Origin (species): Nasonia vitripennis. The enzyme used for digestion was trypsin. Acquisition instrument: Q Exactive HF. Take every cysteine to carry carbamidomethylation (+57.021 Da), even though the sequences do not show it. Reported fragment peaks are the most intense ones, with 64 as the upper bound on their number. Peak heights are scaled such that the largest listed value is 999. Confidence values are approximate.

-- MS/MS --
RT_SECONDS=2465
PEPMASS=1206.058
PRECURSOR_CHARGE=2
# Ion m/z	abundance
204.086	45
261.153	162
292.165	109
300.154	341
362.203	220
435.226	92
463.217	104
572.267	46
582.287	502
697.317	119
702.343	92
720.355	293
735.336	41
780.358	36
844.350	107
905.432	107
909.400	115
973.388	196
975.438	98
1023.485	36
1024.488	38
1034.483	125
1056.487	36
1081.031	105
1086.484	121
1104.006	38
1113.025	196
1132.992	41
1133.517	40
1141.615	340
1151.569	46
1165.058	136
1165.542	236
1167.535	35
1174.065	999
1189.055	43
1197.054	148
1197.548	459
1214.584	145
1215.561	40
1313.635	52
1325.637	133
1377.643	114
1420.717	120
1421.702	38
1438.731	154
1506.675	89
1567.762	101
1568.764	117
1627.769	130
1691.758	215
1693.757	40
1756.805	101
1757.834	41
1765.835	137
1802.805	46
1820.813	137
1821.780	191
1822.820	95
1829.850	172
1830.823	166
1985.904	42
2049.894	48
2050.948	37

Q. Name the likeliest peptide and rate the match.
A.
#1 ADLYKEGQEYKIEM[Oxidation]DGYTNK - 0.99

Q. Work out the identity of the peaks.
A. {"y2": 261.153, "internal-YK": 292.165, "b3": 300.154, "y3": 362.203, "a4": 435.226, "b4": 463.217, "y5": 582.287, "y6": 697.317, "b6-H2O": 702.343, "b6": 720.355, "y7": 844.350, "b8": 905.432, "y8-CH4SO": 909.400, "y8": 973.388, "y17-CH4SO 2+": 1024.488, "b9": 1034.483, "y17 2+": 1056.487, "y18-CH4SO 2+": 1081.031, "y9": 1086.484, "y18-H2O 2+": 1104.006, "y18 2+": 1113.025, "b19 2+": 1132.992, "prec-CH4SO 2+": 1174.065, "prec-H2O 2+": 1197.054, "b10": 1197.548, "y10": 1214.584, "y11-CH4SO": 1313.635, "b11": 1325.637, "y11": 1377.643, "b12-H2O": 1420.717, "b12-NH3": 1421.702, "b12": 1438.731, "y12": 1506.675, "b13": 1567.762, "b13 isotope": 1568.764, "y14-CH4SO": 1627.769, "y14": 1691.758, "y15-CH4SO": 1756.805, "b15-CH4SO": 1765.835, "y15-H2O": 1802.805, "y15": 1820.813, "b15": 1829.850, "b17-CH4SO": 1985.904, "b17": 2049.894}

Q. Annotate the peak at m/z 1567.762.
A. You are looking at b13 at m/z 1567.762, which corresponds to the first 13 residues (ADLYKEGQEYKIE), charge 1+.